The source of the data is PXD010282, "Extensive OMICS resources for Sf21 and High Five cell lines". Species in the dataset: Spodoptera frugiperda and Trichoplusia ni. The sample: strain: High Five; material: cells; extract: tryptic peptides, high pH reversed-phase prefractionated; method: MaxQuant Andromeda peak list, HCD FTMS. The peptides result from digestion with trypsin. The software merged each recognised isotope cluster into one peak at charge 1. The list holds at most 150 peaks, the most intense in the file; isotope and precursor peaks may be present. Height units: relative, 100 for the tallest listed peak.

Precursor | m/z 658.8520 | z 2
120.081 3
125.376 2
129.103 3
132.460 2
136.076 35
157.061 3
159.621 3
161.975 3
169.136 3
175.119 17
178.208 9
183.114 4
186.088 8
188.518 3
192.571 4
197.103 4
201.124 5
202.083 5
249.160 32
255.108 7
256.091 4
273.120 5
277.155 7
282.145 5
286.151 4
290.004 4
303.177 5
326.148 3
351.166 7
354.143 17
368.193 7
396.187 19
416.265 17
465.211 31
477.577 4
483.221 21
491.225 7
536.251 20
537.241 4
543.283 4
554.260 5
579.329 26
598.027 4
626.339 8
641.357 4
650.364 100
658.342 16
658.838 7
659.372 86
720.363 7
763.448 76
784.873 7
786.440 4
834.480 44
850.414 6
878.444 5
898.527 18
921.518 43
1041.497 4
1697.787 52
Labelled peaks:
- Imm-Y, 136.08
- y1, 175.12
- a2, 183.11
- int(AN), 186.09
- int(NS), 202.08
- int(YL-28), 249.16
- int(ANS-18), 255.11
- int(ANS), 273.12
- int(YL), 277.16
- b3, 282.15
- y2-17, 286.15
- y2, 303.18
- a4, 368.19
- b4, 396.19
- y3, 416.27
- b5-18, 465.21
- b5, 483.22
- b6-18, 536.25
- b6-17, 537.24
- b6, 554.26
- y4, 579.33
- y5, 650.36
- b8-18, 720.36
- y6, 763.45
- y7, 834.48
- y8, 921.52
Suggested sequence: (pyro)-QVANSAIAYLQR (99%)
Mods: cyclisation to pyroglutamate on the N-terminus | Chemical formula: C58H93N17O18 | Theoretical neutral mass: 1315.6884 Da | Error: +0.8 ppm | Matched intensity: 63% | Cleavages seen: 9 of 11 | Protein match: Golgi-specific brefeldin A-resistance guanine nucleotide exchange factor 1 (LOC113503891, A0A7E5WNB1) | Location: 1491-1502 | Precursor neutral mass: 1315.689 Da | Stretches of unproven order: Q1-A3